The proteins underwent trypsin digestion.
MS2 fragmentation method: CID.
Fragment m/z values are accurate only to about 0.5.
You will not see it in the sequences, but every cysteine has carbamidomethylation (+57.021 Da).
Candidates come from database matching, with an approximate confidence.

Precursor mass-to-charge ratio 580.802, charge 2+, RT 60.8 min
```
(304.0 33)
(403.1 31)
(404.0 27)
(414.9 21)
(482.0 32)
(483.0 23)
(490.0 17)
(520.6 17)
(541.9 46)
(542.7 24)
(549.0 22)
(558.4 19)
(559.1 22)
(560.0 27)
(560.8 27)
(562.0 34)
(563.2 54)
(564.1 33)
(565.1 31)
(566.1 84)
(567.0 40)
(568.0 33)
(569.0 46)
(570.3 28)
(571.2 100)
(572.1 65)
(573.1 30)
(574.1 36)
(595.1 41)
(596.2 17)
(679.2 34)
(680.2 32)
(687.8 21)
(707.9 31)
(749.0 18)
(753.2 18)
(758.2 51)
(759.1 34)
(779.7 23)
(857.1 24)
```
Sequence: [-17.0265]-QQLELYVER, probability 0.95
Cleavages seen: 4 of 8
Neutral mass: 1159.589 Da
Residues whose order the peaks leave open: Q1-E4, E8-R9
Assigned peaks: 304.0 y2; 403.1 y3; 482.0 b4; 566.1 y4; 567.0 y4 isotope; 595.1 b5; 596.2 b5 isotope; 679.2 y5; 758.2 b6; 857.1 b7